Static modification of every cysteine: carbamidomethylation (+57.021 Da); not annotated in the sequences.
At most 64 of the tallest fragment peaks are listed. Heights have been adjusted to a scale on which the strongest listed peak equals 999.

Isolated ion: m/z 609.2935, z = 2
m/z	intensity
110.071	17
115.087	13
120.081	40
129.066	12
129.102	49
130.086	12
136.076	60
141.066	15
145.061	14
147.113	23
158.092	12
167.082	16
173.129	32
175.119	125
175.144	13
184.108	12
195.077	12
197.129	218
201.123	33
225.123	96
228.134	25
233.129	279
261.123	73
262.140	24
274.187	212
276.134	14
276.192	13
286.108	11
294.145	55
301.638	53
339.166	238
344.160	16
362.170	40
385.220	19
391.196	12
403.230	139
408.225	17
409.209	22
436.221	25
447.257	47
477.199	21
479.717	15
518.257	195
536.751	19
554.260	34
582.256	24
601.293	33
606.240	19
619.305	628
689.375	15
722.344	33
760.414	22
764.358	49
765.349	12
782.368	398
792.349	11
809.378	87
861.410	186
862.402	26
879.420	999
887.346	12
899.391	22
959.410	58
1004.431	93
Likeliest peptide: (pyro)-QLNPYTDEVR
Confidence: confident
Not ruled out: none found
Chemical formula: C53H80N14O19
Calculated monoisotopic mass: 1216.5724 Da
Precursor mass error: +0.0 ppm
Explained intensity: 81%
Bond coverage: 8 of 9
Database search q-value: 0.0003
Marked peaks:
110.071	17	?
115.087	13	?
120.081	40	?
129.066	12	?
129.102	49	?
130.086	12	?
136.076	60	imm Y
141.066	15	?
145.061	14	?
147.113	23	?
158.092	12	y(1)-NH3
167.082	16	?
173.129	32	?
175.119	125	y(1)
175.144	13	?
184.108	12	?
195.077	12	?
197.129	218	a(2)
201.123	33	?
225.123	96	b(2)
228.134	25	int LN
233.129	279	int PY-CO
261.123	73	int PY
262.140	24	?
274.187	212	y(2)
276.134	14	?
276.192	13	?
286.108	11	?
294.145	55	?
301.638	53	?
339.166	238	b(3)
344.160	16	int PYT-H2O
362.170	40	int PYT
385.220	19	y(3)-H2O
391.196	12	?
403.230	139	y(3)
408.225	17	a(4)
409.209	22	?
436.221	25	b(4)
447.257	47	?
477.199	21	int PYTD
479.717	15	?
518.257	195	y(4)
536.751	19	?
554.260	34	?
582.256	24	b(5)-NH3
601.293	33	y(5)-H2O
606.240	19	int PYTDE
619.305	628	y(5)
689.375	15	?
722.344	33	?
760.414	22	?
764.358	49	y(6)-H2O
765.349	12	?
782.368	398	y(6)
792.349	11	?
809.378	87	?
861.410	186	y(7)-H2O
862.402	26	y(7)-NH3
879.420	999	y(7)
887.346	12	?
899.391	22	?
959.410	58	?
1004.431	93	?

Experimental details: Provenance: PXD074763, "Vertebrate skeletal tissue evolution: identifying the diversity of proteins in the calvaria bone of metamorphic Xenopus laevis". The analysed material came from Xenopus laevis. Recorded for this sample: material: calvaria bone (frontoparietal); time: stage NF60 (metamorphic tadpole). Peptides were produced with trypsin as the protease. Measured on Q Exactive HF-X. These are deconvoluted peaks, so an ion of higher charge, the precursor included, can appear at its 1+ m/z.